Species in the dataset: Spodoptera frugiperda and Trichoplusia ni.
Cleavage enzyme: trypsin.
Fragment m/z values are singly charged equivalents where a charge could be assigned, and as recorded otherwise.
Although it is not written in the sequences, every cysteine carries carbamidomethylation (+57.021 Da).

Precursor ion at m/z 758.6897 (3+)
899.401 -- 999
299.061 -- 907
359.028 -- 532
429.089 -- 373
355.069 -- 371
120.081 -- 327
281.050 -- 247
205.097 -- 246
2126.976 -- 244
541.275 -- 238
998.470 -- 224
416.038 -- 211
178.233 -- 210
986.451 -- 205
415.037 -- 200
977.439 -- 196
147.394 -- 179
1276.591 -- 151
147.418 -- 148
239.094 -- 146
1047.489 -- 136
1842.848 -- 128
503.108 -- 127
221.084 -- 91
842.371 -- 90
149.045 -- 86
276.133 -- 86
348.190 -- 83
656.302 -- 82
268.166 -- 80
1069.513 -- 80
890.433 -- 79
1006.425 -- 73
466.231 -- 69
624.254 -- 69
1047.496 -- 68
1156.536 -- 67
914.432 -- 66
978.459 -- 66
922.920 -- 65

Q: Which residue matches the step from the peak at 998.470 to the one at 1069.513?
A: Subtraction gives 71.043, which matches the residue mass of alanine (A) (71.037).

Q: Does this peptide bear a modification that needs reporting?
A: No, nothing to report.

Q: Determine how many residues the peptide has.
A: Length: 20 residues.

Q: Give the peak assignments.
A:
- y4, 541.275
- y5 +D, 656.302
- y6 +W, 842.371
- y7 +G, 899.401
- y8 +V, 998.470
- y9 +A, 1069.513
- y10 +S, 1156.536
- y16, 1842.848
- y19 +GVQ, 2126.976
- b2 +FG, 205.097
- b9, 1047.489
- b12 +ASA, 1276.591
- y17-NH3²⁺, 977.439
- immonium F, 120.081

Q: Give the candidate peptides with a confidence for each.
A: FGVQTDRQDASAVGWDHQEK
Match confidence: 99%

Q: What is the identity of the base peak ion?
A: m/z 899.401 = y7; the last 7 residues (GWDHQEK), charge 1+.

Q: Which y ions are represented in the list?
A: y4, y5, y6, y7, y8, y9, y10, y16 and y19.

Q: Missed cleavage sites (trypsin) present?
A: The sequence shows 1: after R7.